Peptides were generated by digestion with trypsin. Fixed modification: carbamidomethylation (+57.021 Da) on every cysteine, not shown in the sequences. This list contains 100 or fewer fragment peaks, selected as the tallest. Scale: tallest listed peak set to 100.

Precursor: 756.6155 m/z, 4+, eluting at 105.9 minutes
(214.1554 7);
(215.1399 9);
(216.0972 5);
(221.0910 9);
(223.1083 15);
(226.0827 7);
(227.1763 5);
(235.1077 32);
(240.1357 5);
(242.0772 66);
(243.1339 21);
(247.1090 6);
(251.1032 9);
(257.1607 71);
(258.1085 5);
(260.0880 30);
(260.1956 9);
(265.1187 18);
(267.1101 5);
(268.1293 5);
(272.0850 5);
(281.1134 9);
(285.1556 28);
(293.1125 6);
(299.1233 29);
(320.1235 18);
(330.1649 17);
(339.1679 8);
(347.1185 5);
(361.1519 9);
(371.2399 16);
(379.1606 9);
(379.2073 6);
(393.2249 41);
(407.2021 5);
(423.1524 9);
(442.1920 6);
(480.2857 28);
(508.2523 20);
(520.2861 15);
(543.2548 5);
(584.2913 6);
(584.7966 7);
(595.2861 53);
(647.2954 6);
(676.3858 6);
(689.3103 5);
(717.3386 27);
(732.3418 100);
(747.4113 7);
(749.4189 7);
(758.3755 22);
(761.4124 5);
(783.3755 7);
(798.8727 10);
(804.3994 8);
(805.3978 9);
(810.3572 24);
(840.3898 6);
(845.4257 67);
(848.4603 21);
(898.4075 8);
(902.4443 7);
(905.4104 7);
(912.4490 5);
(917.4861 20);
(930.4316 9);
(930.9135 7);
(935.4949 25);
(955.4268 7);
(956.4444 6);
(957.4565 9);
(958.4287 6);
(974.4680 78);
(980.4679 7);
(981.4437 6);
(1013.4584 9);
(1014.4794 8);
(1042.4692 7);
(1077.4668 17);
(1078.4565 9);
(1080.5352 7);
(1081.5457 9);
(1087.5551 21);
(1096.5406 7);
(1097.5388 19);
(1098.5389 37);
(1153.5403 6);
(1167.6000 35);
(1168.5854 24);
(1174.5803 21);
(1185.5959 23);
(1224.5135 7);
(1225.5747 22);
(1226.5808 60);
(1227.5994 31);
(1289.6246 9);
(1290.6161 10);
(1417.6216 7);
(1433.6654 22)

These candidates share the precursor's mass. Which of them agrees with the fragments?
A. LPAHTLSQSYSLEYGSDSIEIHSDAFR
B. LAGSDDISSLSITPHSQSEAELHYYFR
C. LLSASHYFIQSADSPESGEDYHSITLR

A, which is LPAHTLSQSYSLEYGSDSIEIHSDAFR. Matched b and y ions stand at 16 for A, 3 for B and 1 for C.

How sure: confident, 99%
Interpreted peaks:
732.3418: y6
974.4680: y8
845.4257: y7
242.0772: int GSD-H2O
595.2861: y5
393.2249: y3
1167.6000: b11-H2O
260.0880: int GSD
717.3386: y13++
935.4949: b9
1185.5959: b11
1433.6654: y13
1174.5803: y10
848.4603: b8
1087.5551: y9
243.1339: int LE
508.2523: y4
917.4861: b9-H2O
265.1187: int EY-CO
330.1649: int SLE
520.2861: b5
223.1083: int SY-CO
798.8727: y14++
957.4565: y8-NH3
1289.6246: y11
1081.5457: b10-NH3
423.1524: int YGSD
379.1606: int QSY
251.1032: int SY
215.1399: int TL
221.0910: int YG
361.1519: int QSY-H2O
584.7966: b11-H2O++ 13C
1080.5352: b10-H2O
584.2913: b11-H2O++
293.1125: int EY
956.4444: y8-H2O
407.2021: int PAHT
216.0972: int SQ
347.1185: int GSDS